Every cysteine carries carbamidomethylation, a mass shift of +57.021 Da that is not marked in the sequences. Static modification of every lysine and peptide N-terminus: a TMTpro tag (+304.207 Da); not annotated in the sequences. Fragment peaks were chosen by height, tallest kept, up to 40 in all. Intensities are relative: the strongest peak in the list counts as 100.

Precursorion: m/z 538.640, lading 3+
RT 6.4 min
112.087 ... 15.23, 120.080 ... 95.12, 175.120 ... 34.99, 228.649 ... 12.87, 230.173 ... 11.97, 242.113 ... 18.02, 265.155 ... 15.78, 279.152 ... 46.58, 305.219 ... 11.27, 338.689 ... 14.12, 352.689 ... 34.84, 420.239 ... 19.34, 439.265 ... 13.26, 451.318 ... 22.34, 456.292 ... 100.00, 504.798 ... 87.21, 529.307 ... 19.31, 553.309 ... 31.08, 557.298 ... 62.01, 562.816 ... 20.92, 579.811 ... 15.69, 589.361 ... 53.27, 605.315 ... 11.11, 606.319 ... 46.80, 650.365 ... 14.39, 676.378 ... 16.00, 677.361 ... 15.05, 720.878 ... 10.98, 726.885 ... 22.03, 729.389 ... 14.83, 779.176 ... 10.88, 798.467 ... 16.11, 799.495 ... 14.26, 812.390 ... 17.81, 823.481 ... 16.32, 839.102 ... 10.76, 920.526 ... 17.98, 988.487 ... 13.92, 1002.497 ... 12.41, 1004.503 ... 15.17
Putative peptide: WDAPLRDPALR (high, 90%)
Formula: C67[13C]7H117N19[15N]2O19; Calculated mass: 1612.9010 Da; Explained intensity: 39%; Backbone bonds with an ion: 4 of 10; Protein: Progranulin (GRN, P28799); Residues the ladder does not order: W1-D2, P4-D7, P8-L10
Assignments:
  112.087 imm R-NH3
  175.120 y_1+
  228.649 y_4++
  439.265 y_4-NH3+
  456.292 y_4+
  504.798 y_9++
  553.309 y_5-H2O+
  579.811 b_7++
  606.319 b_2+
  677.361 b_3+
  823.481 y_7-NH3+
  920.526 y_8-NH3+

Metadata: Sample species: Homo sapiens. Cleavage enzyme: trypsin. Recorded with HCD fragmentation (instrument: Orbitrap Astral).